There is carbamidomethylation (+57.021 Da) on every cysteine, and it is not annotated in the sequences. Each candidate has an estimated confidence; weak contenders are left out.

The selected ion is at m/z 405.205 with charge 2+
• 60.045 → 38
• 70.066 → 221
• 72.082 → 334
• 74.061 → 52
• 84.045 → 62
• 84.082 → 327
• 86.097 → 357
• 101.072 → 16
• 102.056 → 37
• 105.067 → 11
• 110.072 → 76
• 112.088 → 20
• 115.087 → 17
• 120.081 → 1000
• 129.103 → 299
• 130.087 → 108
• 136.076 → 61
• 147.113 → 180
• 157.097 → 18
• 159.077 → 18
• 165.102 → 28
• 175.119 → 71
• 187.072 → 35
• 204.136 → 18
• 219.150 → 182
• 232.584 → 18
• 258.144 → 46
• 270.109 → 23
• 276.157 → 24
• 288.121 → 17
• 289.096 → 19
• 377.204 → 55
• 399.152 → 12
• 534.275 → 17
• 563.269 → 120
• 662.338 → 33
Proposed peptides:
#1 FVGETEK (prob. 99%)
PTMs: none | Formula: C36H56N8O13 | Bond coverage: 5 of 6 | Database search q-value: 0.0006
Interpreted peaks:
mz,ion
72.082,V immonium
74.061,T immonium
84.045,E-H2O immonium
84.082,K-NH3 immonium
102.056,E immonium
120.081,F immonium
129.103,y1-H2O
130.087,y1-NH3
147.113,y1
157.097,VG internal
159.077,GE-CO internal
187.072,GE internal
219.150,a2
258.144,y2-H2O
270.109,GET-H2O internal
276.157,y2
288.121,GET internal
377.204,y3
563.269,y5
662.338,y6

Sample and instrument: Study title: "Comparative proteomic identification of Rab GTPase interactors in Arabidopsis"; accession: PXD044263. The sample originates from Arabidopsis thaliana. Conditions of this sample: strain: Col-0; material: roots; treatment: naphthyl acetic acid; dose: 5 µM; time: 3 days after treatment (17 days growth); medium: 0.3x Murashige and Skoog, 1% sucrose, liquid; extract: anti-GFP co-immunoprecipitation of crosslinked microsomes. Protease: trypsin. Mass spectrometer: Q Exactive.